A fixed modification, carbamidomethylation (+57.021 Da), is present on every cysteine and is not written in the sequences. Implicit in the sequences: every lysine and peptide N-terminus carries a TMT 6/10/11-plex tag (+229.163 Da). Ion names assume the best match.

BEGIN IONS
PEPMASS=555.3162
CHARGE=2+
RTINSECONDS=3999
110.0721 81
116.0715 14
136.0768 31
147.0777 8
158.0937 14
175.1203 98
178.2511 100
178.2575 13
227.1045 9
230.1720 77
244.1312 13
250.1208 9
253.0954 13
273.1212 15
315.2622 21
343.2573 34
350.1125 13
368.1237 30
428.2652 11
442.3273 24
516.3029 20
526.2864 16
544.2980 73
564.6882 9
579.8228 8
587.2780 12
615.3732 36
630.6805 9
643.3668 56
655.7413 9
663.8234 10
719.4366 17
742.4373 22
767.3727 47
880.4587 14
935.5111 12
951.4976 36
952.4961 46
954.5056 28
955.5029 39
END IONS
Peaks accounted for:
y1 +R	175.1203
y6	767.3727
b1 +I	343.2573
b2 +V	442.3273
b4 +NY	719.4366
b6 +TD	935.5111
y1-NH3	158.0937
y2-NH3	273.1212
a1	315.2622
Imm-Y	136.0768
whole tag	230.1720
Match: IVNYTDR [0.85]
Elemental formula: C46[13C]4H81N12[15N]O15; Intensity explained: 34%; Protein match: Transcriptional regulator, GntR family (Dhaf_1338, B8G276); Location: 116-122; Species: Desulfitobacterium hafniense; Observed mass: 1108.618 Da

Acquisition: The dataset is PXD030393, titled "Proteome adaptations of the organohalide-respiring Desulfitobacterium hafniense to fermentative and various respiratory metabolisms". This one is from Desulfitobacterium hafniense DCB-2. Conditions of this sample: strain: DCB-2; material: cells; extract: OFF-Gel peptide fraction; fraction: 03. The sample was digested using trypsin. Run on Orbitrap Fusion Lumos, fragmented with HCD.